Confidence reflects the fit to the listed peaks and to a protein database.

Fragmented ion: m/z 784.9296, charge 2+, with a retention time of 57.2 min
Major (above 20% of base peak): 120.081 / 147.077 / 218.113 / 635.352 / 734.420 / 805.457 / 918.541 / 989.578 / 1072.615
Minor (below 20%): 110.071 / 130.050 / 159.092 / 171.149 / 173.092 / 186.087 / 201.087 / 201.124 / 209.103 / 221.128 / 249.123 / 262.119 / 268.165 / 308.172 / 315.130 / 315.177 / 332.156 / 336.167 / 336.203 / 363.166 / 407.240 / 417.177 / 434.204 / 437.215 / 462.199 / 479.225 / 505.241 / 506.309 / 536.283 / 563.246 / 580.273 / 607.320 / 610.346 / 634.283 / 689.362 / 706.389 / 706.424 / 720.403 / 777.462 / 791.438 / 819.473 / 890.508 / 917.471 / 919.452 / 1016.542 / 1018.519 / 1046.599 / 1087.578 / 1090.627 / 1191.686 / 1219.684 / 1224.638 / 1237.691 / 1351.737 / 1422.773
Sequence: VVHAVEVALATFNAQ, probability 99%
Chemical formula: C71H113N19O21 | Monoisotopic mass: 1567.8358 Da | Precursor mass error: +5.6 ppm | Matched intensity: 88% | Backbone bonds with an ion: 12 of 14 | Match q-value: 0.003 | Protein match: Alpha-2-HS-glycoprotein (AHSG, A0A8C6FJI9) | Specificity: one end was not made by the enzyme
Annotation: b8 = 805.457, b9 = 918.541, b11-H2O = 1072.615, b7 = 734.420, b10 = 989.578, b6 = 635.352, y1 = 147.077, immonium F = 120.081, y2 = 218.113, b5 = 506.309, b11 = 1090.627, b4 = 407.240, b3 = 336.203, b14 = 1422.773, y1-NH3 = 130.050, internal ATFN = 434.204, y3 = 332.156, internal FN = 262.119, internal TFN = 363.166, b12-H2O = 1219.684, b13 = 1351.737, y5-NH3 = 563.246, internal TF-CO = 221.128, y2-NH3 = 201.087, immonium H = 110.071, y4-NH3 = 462.199, y3-NH3 = 315.130, internal TF = 249.123, y6-NH3 = 634.283, internal VHA = 308.172, y4 = 479.225, internal NA = 186.087, b12 = 1237.691, a8 = 777.462, a7 = 706.424, internal HA = 209.103, internal HAVE = 437.215, b12-H2O++ = 610.346, internal AT = 173.092, a2 = 171.149, y5 = 580.273, y9-NH3 = 917.471

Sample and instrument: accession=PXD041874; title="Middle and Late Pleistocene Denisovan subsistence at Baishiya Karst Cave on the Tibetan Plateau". Bone powder (10-30 mg) extracted with ammonium bicarbonate at 65 °C and/or HCl demineralization, trypsin digestion, C18 ZipTip clean-up; EASY-nLC 1200, 77 min gradient, Orbitrap Exploris 480, data-dependent HCD MS/MS. Peptides were generated by digestion with trypsin. The measurements were made on Orbitrap Exploris 480.